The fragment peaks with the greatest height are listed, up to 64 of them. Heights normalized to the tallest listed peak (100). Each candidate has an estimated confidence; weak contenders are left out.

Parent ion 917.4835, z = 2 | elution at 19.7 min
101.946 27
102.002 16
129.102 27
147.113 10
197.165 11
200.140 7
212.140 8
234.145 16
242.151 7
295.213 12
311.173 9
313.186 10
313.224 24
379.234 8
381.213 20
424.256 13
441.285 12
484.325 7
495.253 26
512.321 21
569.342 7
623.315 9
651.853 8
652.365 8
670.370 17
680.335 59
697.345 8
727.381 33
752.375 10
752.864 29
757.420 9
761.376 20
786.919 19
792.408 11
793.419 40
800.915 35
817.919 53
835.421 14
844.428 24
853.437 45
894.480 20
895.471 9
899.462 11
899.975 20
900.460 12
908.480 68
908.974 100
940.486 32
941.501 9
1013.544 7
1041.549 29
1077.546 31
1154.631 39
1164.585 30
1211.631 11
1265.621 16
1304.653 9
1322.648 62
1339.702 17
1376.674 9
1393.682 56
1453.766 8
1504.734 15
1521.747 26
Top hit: KAIQAGTSHFLGQNFSK (confidence 99%)
Modifications: none; Molecular formula: C82H128N24O24; Matched intensity: 83%; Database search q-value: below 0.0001; Protein: Proline--tRNA ligase (proS, B2UL92); Location: 239-255; Organism: Akkermansia muciniphila; Order not fixed by the main ion series: none
Fragment ions: 129.102 (y(1)-H2O); 147.113 (y(1)); 200.140 (b(2)); 234.145 (y(2)); 242.151 (internal IQ); 295.213 (b(3)-H2O); 313.186 (internal AIQ); 313.224 (b(3)); 381.213 (y(3)); 424.256 (b(4)-NH3); 441.285 (b(4)); 484.325 (a(5)); 495.253 (y(4)); 512.321 (b(5)); 569.342 (b(6)); 623.315 (y(5)); 680.335 (y(6)); 697.345 (y(13)²⁺); 727.381 (b(14)²⁺); 752.375 (y(14)-H2O²⁺); 752.864 (y(14)-NH3²⁺); 757.420 (b(8)); 761.376 (y(14)²⁺); 792.408 (b(15)-NH3²⁺); 793.419 (y(7)); 800.915 (b(15)²⁺); 817.919 (y(15)²⁺); 835.421 (b(16)-H2O²⁺); 844.428 (b(16)²⁺); 853.437 (y(16)²⁺); 894.480 (b(9)); 908.480 (precursor-H2O²⁺); 908.974 (precursor-NH3²⁺); 940.486 (y(8)); 1041.549 (b(10)); 1077.546 (y(9)); 1154.631 (b(11)); 1164.585 (y(10)); 1265.621 (y(11)); 1322.648 (y(12)); 1339.702 (b(13)); 1393.682 (y(13)); 1453.766 (b(14)); 1521.747 (y(14))

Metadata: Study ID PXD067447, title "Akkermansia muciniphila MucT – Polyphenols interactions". The sample was sourced from Akkermansia muciniphila ATCC BAA-835. Conditions of this sample: strain: MucT (ATCC BAA-835); material: cells; medium: basal medium; treatment: vehicle control; time: 21 h. Cleaved with trypsin. Fragment spectra were generated by HCD and measured on Orbitrap Exploris 480.